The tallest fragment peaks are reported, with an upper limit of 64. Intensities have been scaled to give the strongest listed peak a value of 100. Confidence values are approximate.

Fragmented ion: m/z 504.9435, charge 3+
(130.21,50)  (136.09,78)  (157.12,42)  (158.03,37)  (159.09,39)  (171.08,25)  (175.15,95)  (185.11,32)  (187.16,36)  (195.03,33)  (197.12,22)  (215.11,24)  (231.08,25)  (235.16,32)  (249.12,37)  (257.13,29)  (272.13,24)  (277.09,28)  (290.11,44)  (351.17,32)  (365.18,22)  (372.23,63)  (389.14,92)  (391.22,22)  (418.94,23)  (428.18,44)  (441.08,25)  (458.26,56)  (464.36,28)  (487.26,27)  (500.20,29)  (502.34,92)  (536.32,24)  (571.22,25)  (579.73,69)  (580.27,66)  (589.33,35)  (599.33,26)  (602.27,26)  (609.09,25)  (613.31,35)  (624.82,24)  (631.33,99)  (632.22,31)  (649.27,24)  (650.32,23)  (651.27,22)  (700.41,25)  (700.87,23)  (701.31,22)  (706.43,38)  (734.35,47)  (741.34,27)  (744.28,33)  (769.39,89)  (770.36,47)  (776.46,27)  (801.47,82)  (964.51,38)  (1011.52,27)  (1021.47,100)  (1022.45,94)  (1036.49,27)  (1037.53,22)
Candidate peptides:
* IAGLHGYGIEIVDR	confident, 99%
Theoretical neutral mass: 1511.8096 Da | Explained intensity: 44% | Backbone bonds with an ion: 12 of 13 | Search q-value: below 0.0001 | Protein: Riboflavin biosynthesis protein RibBA (ribBA, Q10WC5) | Observed mass: 1511.809 Da
Peak assignments: 175.15: y1, 290.11: y2, 389.14: y3, 502.34: y4, 631.33: y5, 744.28: y6, 801.47: y7, 964.51: y8, 1021.47: y9, 579.73: y10^2, 700.41: y13^2, 185.11: b2, 769.39: b8, 1011.52: b10, 272.13: y2-H2O, 157.12: a2 or y1-H2O, 136.09: Imm-Y, 632.22: y5 isotope, 770.36: b8 isotope

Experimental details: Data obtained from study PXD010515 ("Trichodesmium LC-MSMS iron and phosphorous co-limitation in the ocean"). Derived from Trichodesmium erythraeum IMS101. Sample details: strain: IMS101. Protein cleavage by trypsin. Data were collected on Orbitrap Fusion. Fragments were measured at unit resolution, so match them within 0.5 m/z.